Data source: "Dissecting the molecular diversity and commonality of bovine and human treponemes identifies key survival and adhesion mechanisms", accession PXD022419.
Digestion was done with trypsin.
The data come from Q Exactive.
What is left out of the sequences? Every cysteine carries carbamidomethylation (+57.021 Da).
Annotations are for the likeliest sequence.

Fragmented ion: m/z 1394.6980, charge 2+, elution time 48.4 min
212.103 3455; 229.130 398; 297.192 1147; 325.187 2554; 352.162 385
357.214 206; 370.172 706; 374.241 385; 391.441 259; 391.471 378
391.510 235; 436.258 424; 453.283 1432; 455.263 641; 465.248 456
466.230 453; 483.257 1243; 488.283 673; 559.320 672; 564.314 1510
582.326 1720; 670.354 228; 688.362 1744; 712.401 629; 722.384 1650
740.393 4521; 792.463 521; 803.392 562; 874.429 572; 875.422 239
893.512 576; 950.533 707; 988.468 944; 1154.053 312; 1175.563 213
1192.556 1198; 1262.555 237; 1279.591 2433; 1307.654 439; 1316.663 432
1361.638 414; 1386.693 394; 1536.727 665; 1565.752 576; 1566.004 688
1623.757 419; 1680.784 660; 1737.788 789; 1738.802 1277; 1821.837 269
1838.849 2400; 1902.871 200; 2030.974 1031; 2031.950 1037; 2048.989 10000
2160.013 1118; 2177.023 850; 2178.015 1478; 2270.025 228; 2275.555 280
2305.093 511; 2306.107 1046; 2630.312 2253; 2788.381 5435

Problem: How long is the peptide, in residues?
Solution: The peptide is 28 residues long.

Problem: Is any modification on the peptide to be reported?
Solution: Modifications to report: none.

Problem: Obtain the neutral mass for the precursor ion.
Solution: Neutral mass = 2 × (m/z − 1.00728) = 2787.381 Da.

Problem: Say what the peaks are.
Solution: 374.241 (y3 +NLK) | 488.283 (y4 +N) | 559.320 (y5 +A) | 688.362 (y6 +E) | 803.392 (y7 +D) | 874.429 (y8 +A) | 988.468 (y9 +N) | 1192.556 (y11 +GF) | 1279.591 (y12 +S) | 1536.727 (y15 +GSI) | 1623.757 (y16 +S) | 1680.784 (y17 +G) | 1737.788 (y18 +G) | 1838.849 (y19 +T) | 2048.989 (y21 +PI) | 2178.015 (y22 +E) | 2306.107 (y23 +K) | 2630.312 (y26 +PNI) | 370.172 (b4) | 483.257 (b5 +I) | 740.393 (b7 +KE) | 950.533 (b9 +PI) | 357.214 (y3-NH3) | 670.354 (y6-H2O) | 1262.555 (y12-NH3) | 1821.837 (y19-NH3) | 2030.974 (y21-H2O) | 2031.950 (y21-NH3) | 2160.013 (y22-H2O) | 352.162 (b4-H2O) | 465.248 (b5-H2O) | 466.230 (b5-NH3) | 722.384 (b7-H2O) | 455.263 (a5) | 712.401 (a7) | 2788.381 (p) | 212.103 (int PN) | 325.187 (int PNI) | 453.283 (int PNIK) | 582.326 (int PNIKE) | 1738.802 (y18 isotope)

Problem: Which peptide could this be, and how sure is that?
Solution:
1. SAPNIKEPITGGSGSISGFNADEANNLK, probability 99%

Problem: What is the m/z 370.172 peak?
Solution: The annotation at m/z 370.172 is b4, which stands for the first 4 residues (SAPN), charge 1+.

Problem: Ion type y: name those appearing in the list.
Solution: y3, y4, y5, y6, y7, y8, y9, y11, y12, y15, y16, y17, y18, y19, y21, y22, y23 and y26.